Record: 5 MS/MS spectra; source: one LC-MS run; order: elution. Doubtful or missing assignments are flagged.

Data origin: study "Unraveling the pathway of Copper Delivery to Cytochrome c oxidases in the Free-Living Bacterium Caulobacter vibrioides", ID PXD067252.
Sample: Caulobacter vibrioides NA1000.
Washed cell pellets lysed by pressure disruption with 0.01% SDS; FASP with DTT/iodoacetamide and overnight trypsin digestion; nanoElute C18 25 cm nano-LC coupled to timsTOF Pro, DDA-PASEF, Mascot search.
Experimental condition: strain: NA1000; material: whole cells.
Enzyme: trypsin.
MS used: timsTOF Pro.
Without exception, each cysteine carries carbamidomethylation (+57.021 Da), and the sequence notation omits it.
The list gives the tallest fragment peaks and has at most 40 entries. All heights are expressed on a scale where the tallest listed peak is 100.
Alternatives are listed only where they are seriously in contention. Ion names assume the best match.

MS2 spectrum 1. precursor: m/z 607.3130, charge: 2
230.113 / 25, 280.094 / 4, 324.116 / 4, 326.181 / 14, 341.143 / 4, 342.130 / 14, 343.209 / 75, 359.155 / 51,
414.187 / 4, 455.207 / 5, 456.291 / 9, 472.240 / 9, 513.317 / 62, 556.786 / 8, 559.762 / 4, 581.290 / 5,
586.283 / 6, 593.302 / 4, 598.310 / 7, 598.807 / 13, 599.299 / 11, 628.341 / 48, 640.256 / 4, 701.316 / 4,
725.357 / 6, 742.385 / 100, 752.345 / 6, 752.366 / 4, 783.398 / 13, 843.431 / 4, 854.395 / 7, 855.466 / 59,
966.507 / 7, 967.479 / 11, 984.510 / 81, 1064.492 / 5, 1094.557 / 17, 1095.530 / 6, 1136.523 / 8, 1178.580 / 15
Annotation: 343.209 = y3, 456.291 = y4, 513.317 = y5, 628.341 = y6, 742.385 = y7, 855.466 = y8, 984.510 = y9, 556.786 = y10^2+, 230.113 = b2, 359.155 = b3, 472.240 = b4, 586.283 = b5, 701.316 = b6, 326.181 = y3-NH3, 725.357 = y7-NH3, 966.507 = y9-H2O, 967.479 = y9-NH3, 1094.557 = y10-H2O, 1095.530 = y10-NH3, 341.143 = b3-H2O, 342.130 = b3-NH3, 455.207 = b4-NH3, 854.395 = b8-NH3, 598.310 = parent-H2O^2+, 598.807 = parent-NH3^2+
Match: TQELNDGLPAR [99%]
Chemical formula: C50H84N16O19; Matched intensity: 87%

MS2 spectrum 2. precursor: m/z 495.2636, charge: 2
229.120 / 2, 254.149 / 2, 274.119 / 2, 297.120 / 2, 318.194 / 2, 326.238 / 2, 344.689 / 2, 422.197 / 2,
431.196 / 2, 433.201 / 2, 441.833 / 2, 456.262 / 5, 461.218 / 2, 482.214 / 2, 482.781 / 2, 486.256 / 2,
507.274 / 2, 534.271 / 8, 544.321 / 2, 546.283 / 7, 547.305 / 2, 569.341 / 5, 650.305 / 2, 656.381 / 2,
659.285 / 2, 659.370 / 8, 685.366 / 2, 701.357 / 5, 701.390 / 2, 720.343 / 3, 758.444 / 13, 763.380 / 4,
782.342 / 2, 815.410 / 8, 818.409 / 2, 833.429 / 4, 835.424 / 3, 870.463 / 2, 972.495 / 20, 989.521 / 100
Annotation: 534.271 = y4, 720.343 = y6, 833.429 = y7, 456.262 = b4, 569.341 = b5, 815.410 = b7, 486.256 = parent-H2O^2+, 989.521 = parent
Match: RLADLMDR [90%]
Chemical formula: C40H72N14O13S; Matched intensity: 56%

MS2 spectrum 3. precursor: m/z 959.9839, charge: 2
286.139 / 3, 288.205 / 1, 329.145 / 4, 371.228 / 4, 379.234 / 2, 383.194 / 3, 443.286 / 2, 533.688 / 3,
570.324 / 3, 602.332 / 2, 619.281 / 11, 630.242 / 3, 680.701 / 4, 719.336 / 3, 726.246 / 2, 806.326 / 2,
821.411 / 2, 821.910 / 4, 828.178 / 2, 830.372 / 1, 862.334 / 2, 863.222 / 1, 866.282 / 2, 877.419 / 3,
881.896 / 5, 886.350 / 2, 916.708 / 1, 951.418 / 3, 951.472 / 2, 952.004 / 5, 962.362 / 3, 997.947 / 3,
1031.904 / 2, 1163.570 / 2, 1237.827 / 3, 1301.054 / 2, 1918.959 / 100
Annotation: 288.205 = y2, 371.228 = b3, 570.324 = b6, 830.372 = y16-H2O^2+, 951.472 = parent-NH3^2+, 1918.959 = parent
Match: LKEAGASVEETADGCIIR [60%]

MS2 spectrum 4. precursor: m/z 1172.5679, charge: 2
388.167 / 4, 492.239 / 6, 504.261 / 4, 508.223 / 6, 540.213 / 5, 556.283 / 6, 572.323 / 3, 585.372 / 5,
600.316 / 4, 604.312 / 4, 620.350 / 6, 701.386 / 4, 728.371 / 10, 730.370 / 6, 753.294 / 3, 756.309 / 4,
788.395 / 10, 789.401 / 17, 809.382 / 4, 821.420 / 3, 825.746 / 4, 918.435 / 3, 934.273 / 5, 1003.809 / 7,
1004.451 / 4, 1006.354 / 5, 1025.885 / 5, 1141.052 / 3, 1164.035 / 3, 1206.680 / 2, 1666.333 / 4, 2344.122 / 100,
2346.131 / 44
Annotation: 492.239 = y4, 788.395 = y7, 1004.451 = y9, 388.167 = b4, 600.316 = b6, 728.371 = b7, 572.323 = a6, 1164.035 = parent-NH3^2+, 2344.122 = parent
Match: ICGGLVQPM[+15.9949]PSALSEPQASETR [90%]
Chemical formula: C97H162N28O35S2; Matched intensity: 48%

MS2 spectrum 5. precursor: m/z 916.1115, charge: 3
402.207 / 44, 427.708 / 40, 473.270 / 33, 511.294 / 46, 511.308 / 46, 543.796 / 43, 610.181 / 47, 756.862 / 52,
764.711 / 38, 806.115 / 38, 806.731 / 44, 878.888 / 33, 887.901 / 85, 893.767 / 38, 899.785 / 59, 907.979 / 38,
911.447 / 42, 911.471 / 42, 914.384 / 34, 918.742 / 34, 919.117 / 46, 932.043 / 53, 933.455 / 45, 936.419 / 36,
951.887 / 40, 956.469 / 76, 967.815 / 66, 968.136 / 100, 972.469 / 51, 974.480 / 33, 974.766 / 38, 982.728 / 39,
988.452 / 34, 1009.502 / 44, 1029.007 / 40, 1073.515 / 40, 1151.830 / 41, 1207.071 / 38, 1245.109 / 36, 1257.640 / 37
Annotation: 473.270 = y5, 1257.640 = y14, 511.308 = b4, 427.708 = b7-H2O^2+, 887.901 = b17-NH3^2+, 936.419 = b18-NH3^2+
Match: HFIICSNVIGGCMGSTGPASINPATGK [60%]